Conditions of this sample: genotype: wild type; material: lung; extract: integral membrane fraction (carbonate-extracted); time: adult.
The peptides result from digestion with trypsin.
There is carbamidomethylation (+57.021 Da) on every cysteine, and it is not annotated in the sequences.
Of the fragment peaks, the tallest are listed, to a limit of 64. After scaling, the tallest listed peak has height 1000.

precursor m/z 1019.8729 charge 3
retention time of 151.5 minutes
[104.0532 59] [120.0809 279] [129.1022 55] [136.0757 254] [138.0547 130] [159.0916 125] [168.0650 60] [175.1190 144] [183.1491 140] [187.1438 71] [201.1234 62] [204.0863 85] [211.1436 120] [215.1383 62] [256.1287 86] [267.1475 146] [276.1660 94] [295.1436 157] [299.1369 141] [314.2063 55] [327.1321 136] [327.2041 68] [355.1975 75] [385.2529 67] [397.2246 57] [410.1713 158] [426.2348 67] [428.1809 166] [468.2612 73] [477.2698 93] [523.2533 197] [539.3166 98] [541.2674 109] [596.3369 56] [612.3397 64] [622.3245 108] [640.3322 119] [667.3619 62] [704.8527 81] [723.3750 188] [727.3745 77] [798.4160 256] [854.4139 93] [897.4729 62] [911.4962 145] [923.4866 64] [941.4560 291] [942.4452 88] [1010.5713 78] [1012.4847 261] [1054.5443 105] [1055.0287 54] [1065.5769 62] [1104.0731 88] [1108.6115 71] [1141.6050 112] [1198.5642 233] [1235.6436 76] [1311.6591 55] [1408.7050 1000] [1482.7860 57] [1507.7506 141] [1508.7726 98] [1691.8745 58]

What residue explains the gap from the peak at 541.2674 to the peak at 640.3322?
The observed gap, 99.0648, agrees with the residue mass of valine (V), 99.0684.

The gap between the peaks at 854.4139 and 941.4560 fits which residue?
The gap equals 87.0421 and corresponds to serine (S), which has a residue mass of 87.0320.

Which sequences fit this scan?
1. YYTLVPSAVALGMAIVPLWASMGNYITR	very high

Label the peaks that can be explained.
{"y1": 175.12, "y2": 276.17, "y6": 723.38, "y7": 854.41, "y8": 941.46, "y9": 1012.48, "y10": 1198.56, "y11": 1311.66, "y12": 1408.71, "y12^2": 704.85, "y13": 1507.75, "y15": 1691.87, "b2": 327.13, "b3": 428.18, "b4": 541.27, "b5": 640.33, "b10": 1065.58, "b12": 1235.64, "b3-H2O": 410.17, "b4-H2O": 523.25, "b5-H2O": 622.32, "a2": 299.14, "a5": 612.34, "internal PL-CO": 183.15, "internal TL-CO": 187.14, "internal PL": 211.14, "internal TL": 215.14, "internal PSA": 256.13, "internal TLV": 314.21, "internal VPSA": 355.20, "internal PLW": 397.22, "internal PSAVA": 426.23, "internal PLWA": 468.26, "internal YTLV": 477.27, "internal PSAVAL": 539.32, "imm(M)": 104.05, "imm(Y)": 136.08, "imm(W)": 159.09}

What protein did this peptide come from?
Protein unc-93 homolog B1 (Unc93b1, Q8VCW4), residues 158 to 185.

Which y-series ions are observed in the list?
y1, y2, y6, y7, y8, y9, y10, y11, y12, y13 and y15.